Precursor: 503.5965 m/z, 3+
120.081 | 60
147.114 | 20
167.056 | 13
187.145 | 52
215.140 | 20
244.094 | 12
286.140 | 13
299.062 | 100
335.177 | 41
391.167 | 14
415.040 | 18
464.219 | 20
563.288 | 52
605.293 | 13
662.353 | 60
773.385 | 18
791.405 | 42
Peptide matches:
* TLFNELEVVEGMK (0.99)
Modifications: none; Elemental formula: C67H109N15O22S; Observed mass: 1507.768 Da; Order not shown by the fragments: T1-L2, F3-E5, G11-M12
Peak identities: F immonium 120.081, y1 147.114, a2 187.145, b2 215.140, int(NE) 244.094, int(VEG) 286.140, y3 335.177, y4 464.219, y5 563.288, b5 605.293, y6 662.353, y7-H2O 773.385, y7 791.405

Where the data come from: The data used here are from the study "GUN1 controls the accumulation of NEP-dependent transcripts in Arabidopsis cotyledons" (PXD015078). The sample analysed here came from Arabidopsis thaliana. Conditions of this sample: strain: Col-0; genotype: wild type; material: seedlings (cotyledons); treatment: none (no lincomycin); time: 6 days after sowing; extract: soluble protein fraction. Digestion: trypsin. Spectrometer: Q Exactive.